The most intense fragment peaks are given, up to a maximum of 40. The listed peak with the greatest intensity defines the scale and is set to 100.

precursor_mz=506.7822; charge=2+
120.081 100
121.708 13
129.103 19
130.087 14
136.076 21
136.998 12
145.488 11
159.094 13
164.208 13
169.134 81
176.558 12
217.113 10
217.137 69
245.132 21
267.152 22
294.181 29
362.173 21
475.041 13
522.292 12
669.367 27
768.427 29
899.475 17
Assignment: LMVFDIFK
Confidence: 0.99
Formula: C50H77N9O11S | Intensity explained: 62% | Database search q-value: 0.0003 | Observed mass: 1011.550 Da | Order taken from the database: D5-I6, F7-K8
Peak labels:
| m/z | ion |
|---|---|
| 120.081 | imm F |
| 129.103 | y1-H2O |
| 130.087 | y1-NH3 |
| 217.137 | a2 |
| 245.132 | b2 |
| 294.181 | y2 |
| 362.173 | int. VFD |
| 522.292 | y4 |
| 669.367 | y5 |
| 768.427 | y6 |
| 899.475 | y7 |

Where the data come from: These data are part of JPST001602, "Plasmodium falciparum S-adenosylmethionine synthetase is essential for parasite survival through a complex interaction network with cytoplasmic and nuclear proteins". Experimental condition: organism: Plasmodium falciparum; strain: NF54; extract: streptavidin pull-down of biotinylated proteins; method: nanoLC-MS/MS Orbitrap Exploris 480 DDA positive mode. Cleavage enzyme: trypsin. How were the ions fragmented? By HCD.